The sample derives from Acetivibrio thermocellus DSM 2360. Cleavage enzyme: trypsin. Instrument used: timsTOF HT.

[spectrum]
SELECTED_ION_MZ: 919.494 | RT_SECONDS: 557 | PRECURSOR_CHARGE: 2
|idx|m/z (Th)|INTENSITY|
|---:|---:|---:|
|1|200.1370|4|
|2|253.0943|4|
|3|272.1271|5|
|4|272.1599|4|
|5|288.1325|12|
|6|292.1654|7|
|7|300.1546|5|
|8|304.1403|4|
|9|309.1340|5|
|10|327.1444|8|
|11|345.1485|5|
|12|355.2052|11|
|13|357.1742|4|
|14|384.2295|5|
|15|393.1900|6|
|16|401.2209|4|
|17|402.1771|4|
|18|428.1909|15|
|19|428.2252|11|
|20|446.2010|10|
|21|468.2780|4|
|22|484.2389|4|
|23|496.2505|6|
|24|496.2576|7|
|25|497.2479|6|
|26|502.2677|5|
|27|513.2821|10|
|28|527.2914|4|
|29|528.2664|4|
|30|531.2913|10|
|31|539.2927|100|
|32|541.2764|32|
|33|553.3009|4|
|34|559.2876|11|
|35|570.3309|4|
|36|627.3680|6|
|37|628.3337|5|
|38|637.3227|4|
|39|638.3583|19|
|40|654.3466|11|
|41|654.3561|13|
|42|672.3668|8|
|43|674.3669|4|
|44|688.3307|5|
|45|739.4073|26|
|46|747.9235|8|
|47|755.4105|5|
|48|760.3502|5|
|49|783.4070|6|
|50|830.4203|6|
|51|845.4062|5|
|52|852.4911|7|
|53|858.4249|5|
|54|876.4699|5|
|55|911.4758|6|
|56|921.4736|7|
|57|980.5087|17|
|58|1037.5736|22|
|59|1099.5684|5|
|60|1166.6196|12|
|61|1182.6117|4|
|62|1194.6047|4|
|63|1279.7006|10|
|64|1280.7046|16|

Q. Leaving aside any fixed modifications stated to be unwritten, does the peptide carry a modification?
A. No, none to report.

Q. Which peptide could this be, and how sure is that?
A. GTWTLLEGQLTVPSHAK (99%)

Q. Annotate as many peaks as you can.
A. y3 at 355.2052; y5 at 539.2927; y6 at 638.3583; y7 at 739.4073; y8 at 852.4911; y10 at 1037.5736; y11 at 1166.6196; y12 at 1279.7006; b4 at 446.2010; b5 at 559.2876; b6 at 672.3668; b8 at 858.4249; b10 at 1099.5684; y2-H2O at 200.1370; b3-H2O at 327.1444; b4-H2O at 428.1909; b5-H2O at 541.2764; b6-H2O at 654.3561; b7-H2O at 783.4070; b11-H2O at 1182.6117; a5 at 531.2913; int TW at 288.1325; int LEG at 300.1546; int PSHA at 393.1900; int TWTL at 502.2677

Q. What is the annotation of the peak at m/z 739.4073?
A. What appears at m/z 739.4073 is y7, namely the last 7 residues (TVPSHAK), charge 1+.